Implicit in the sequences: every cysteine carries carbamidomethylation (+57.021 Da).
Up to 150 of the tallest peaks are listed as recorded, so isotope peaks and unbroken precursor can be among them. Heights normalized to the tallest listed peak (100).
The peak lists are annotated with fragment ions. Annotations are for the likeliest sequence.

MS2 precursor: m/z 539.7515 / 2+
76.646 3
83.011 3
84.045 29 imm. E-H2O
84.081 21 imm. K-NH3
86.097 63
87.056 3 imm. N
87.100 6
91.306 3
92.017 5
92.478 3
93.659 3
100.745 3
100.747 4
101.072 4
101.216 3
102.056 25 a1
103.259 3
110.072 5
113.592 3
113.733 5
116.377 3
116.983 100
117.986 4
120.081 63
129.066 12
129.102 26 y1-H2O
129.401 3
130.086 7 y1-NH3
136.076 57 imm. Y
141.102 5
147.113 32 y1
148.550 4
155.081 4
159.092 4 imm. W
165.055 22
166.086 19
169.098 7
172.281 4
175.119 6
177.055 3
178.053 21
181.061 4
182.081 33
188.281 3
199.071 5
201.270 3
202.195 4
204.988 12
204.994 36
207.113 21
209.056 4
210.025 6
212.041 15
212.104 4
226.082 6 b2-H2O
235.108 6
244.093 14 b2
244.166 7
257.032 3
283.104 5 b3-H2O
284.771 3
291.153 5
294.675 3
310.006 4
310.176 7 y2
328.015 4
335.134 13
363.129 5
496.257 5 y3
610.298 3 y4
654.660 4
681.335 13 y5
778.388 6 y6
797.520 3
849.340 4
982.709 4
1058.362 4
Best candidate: ENGPANWYK 99%
Modifications: none
Monoisotopic mass: 1077.4880 Da
Mass error: +0.5 ppm
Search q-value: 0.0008
Measured neutral mass: 1077.488 Da

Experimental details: The proteins were cleaved with trypsin. MS/MS acquired on Q Exactive.